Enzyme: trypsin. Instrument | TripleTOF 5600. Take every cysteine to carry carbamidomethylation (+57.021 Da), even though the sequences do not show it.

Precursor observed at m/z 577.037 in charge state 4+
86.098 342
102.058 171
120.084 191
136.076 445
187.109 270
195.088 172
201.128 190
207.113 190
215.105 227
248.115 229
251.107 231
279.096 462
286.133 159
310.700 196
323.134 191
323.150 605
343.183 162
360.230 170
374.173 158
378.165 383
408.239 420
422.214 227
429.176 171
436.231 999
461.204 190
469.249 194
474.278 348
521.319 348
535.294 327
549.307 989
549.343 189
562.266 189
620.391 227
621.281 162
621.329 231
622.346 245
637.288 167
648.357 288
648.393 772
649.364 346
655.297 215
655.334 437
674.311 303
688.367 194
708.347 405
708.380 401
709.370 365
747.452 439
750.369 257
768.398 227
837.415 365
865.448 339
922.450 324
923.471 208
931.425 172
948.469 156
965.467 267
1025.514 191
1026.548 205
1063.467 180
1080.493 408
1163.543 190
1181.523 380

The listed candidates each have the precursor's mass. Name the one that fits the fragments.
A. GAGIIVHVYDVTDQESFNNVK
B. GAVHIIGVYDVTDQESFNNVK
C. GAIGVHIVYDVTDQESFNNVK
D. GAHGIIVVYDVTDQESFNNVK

Pick D, GAHGIIVVYDVTDQESFNNVK.

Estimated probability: 0.99
Annotation: 360.23 y3, 621.33 y5, 708.38 y6, 837.42 y7, 965.47 y8, 1080.49 y9, 1181.52 y10, 323.15 b4, 436.23 b5, 549.31 b6, 648.39 b7, 747.45 b8, 1063.47 y9-NH3, 1163.54 y10-H2O, 248.12 b3-H2O, 408.24 a5, 521.32 a6, 620.39 a7, 378.17 int(VYD), 86.10 imm. L/I, 136.08 imm. Y